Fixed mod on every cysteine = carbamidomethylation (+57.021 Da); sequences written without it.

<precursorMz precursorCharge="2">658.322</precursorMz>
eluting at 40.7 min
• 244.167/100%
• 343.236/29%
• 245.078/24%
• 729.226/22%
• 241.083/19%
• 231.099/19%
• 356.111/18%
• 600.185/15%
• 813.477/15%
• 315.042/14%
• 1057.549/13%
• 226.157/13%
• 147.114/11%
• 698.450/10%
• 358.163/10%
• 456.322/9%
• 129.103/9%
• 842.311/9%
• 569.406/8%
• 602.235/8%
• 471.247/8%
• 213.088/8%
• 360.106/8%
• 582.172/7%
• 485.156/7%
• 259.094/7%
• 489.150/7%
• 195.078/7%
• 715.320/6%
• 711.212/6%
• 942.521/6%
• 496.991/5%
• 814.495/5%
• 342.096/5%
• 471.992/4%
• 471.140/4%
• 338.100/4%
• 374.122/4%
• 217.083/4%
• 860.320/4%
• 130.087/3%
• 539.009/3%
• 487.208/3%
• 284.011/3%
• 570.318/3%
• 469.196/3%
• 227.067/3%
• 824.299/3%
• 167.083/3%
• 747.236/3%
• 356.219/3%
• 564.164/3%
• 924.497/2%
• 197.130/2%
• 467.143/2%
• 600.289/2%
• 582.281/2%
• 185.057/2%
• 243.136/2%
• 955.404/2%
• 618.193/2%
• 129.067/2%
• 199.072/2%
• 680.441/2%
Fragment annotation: 147.11: y1, 244.17: y2, 343.24: y3, 456.32: y4, 569.41: y5, 698.45: y6, 813.48: y7, 942.52: y8, 1057.55: y9, 259.09: b2, 374.12: b3, 618.19: b5, 747.24: b6, 860.32: b7, 129.10: y1-H2O, 130.09: y1-NH3, 226.16: y2-H2O, 680.44: y6-H2O, 241.08: b2-H2O, 356.11: b3-H2O, 485.16: b4-H2O, 600.19: b5-H2O, 729.23: b6-H2O, 842.31: b7-H2O, 955.40: b8-H2O, 231.10: a2, 197.13: int VP, 217.08: int ED-CO, 227.07: int ED-H2O, 243.14: int EI, 245.08: int ED, 342.10: int DED-H2O, 356.22: int EII, 358.16: int DEI, 360.11: int DED, 471.25: int DEII, 487.21: int EDEI, 489.15: int EDED
Leading candidate: EEDEDEIIVPK
Confidence: confident
Share of listed intensity explained: 79%
From protein: CD2 antigen cytoplasmic tail-binding protein 2 (CD2BP2, O95400)
Protein positions: 14-24
Observed mass: 1314.629 Da
Residues whose order the peaks leave open: none

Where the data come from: Organism(s): Homo sapiens. How were the ions fragmented? By HCD.